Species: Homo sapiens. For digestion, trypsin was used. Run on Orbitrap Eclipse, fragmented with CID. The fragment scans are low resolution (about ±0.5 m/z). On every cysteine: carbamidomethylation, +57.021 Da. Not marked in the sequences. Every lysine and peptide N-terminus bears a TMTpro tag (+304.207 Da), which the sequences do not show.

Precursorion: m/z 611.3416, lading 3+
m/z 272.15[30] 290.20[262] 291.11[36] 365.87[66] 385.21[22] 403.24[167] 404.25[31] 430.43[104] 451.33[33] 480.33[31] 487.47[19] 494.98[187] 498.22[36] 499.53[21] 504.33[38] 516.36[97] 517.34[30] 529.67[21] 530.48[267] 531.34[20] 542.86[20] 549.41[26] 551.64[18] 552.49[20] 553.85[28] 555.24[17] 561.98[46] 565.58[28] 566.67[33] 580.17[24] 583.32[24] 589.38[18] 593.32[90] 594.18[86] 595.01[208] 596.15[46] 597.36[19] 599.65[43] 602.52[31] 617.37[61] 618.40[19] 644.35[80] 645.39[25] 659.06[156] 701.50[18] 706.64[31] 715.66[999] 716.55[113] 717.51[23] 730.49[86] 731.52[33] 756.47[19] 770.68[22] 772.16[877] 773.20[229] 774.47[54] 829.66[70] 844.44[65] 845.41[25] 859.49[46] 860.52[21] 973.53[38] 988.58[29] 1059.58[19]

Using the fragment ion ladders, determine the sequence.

The precursor sits at m/z 611.3416 with charge 3+, so the neutral mass is 1831.003 Da.

Take water plus a proton (19.018) as the start and read the y series from the C-terminus:
y2 290.20: +271.18 = a gap that may be D + R (this step gives no order)
y3 403.24: +113.04 = L/I
y4 516.36: +113.12 = L/I
y5 644.35: +127.99 = Q
y7 844.44: +200.09 = a gap that may be A + E, or L/I + S, or T + V (this step gives no order)
y8 973.53: +129.09 = E
From the final y ion to the full peptide (MH+): 858.48 = a gap of unknown composition

b series, N-terminal end first, starting from the mass of a proton (1.007):
b? 504.33: +503.32 = a gap that may be A + Q, after taking off the terminal +304.21 (this step gives no order)
b? 617.37: +113.04 = L/I
b? 730.49: +113.12 = L/I
b? 859.49: +129.00 = E
b? 988.58: +129.09 = E
b? 1059.58: +71.00 = A

From b 1059.58, y 644.35 and the neutral mass: 129.09 = E

Partial sequence: (503.32 Da)LLEEAEQLL(271.18 Da). Each L may be isoleucine.

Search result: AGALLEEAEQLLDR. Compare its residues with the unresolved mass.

(tmtpro)-AGA weighs 503.303, for the gap of 503.32.
DR weighs 271.128, for the gap of 271.18.
Whole peptide: calculated 1831.001 Da, measured 1831.003.

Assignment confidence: near certain
Explained peaks: 290.20 y2 | 403.24 y3 | 516.36 y4 | 644.35 y5 | 844.44 y7 | 973.53 y8 | 504.33 b3 | 617.37 b4 | 730.49 b5 | 859.49 b6 | 430.43 b6^2+ | 988.58 b7 | 494.98 b7^2+ | 1059.58 b8 | 530.48 b8^2+ | 595.01 b9^2+ | 659.06 b10^2+ | 715.66 b11^2+ | 772.16 b12^2+ | 272.15 y2-H2O | 385.21 y3-H2O | 404.25 y3 13C | 517.34 y4 13C | 618.40 b4 13C | 645.39 y5 13C | 731.52 b5 13C | 845.41 y7 13C | 860.52 b6 13C